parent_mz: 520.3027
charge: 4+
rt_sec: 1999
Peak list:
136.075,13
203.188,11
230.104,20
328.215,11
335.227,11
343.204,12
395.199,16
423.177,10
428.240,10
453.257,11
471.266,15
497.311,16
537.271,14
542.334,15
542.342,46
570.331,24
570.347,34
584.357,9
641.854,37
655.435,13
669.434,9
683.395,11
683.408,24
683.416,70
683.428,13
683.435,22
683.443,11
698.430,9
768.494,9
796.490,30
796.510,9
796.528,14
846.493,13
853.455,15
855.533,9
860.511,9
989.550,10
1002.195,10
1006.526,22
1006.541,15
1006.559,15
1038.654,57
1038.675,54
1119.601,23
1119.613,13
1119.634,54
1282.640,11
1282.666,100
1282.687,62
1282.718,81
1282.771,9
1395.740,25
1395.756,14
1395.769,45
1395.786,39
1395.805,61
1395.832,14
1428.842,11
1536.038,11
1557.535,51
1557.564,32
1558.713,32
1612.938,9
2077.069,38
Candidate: VSRQVLIYLARELAAGYR, firm, 99%
Modified residues: none | Chemical formula: C94H156N28O25 | Calculated mass: 2077.1796 Da | Mass error: +1.0 ppm | Matched intensity: 33% | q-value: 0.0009 | Source protein: Carboxypeptidase D (CPD, O75976) | Protein positions: 144-161 | Species: Homo sapiens | Measured neutral mass: 2077.182 Da
Explained peaks: 136.08 imm(Y), 343.20 b3, 395.20 y3, 428.24 y11^3, 453.26 b4-H2O, 471.27 b4, 497.31 int. RQVL, 537.27 y5, 542.34 a5, 570.33 b5, 641.85 y11^2, 683.42 b6, 796.51 b7, 989.55 y9-NH3, 1006.54 y9, 1119.63 y10, 1282.69 y11, 1282.77 b11-NH3, 1395.77 y12, 1428.84 b12, 1612.94 b14

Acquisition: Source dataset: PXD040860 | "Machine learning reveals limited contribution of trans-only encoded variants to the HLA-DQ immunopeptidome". Sample source (organism): Homo sapiens. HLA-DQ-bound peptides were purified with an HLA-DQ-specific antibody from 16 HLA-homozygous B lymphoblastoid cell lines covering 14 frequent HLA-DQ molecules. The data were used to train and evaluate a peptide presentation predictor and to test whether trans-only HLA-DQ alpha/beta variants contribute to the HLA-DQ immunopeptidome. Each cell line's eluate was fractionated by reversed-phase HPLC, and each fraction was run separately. Proteolytic digestion was not part of the sample preparation. MS instrument: TripleTOF 5600.